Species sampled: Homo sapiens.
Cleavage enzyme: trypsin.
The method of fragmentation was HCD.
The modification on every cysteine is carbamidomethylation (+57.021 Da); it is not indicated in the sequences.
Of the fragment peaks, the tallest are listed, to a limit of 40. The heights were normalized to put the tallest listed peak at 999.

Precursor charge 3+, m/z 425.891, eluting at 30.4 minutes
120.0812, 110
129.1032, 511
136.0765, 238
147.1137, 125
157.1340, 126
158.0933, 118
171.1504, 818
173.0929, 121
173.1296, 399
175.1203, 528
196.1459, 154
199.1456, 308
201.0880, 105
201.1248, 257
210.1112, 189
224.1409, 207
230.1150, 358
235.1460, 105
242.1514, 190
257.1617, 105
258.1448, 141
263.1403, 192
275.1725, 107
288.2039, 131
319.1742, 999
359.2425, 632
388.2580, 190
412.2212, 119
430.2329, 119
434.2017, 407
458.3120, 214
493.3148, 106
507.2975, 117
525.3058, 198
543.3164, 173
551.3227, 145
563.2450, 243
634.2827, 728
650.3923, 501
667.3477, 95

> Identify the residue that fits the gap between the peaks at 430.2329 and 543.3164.
The peaks are 113.0835 apart, matching leucine or isoleucine (L/I) with residue mass 113.0841.

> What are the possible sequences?
1) TVTQLVAEDGSR - firm, 99%

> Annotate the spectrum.
175.1203  y1
319.1742  y3
434.2017  y4
563.2450  y5
634.2827  y6
201.1248  b2
430.2329  b4
543.3164  b5
158.0933  y1-NH3
412.2212  b4-H2O
525.3058  b5-H2O
173.1296  a2
173.0929  internal-AE-CO
201.0880  internal-AE
230.1150  internal-TQ
242.1514  internal-QL

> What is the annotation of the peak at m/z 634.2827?
m/z 634.2827 is y6: the last 6 residues (AEDGSR), charge 1+.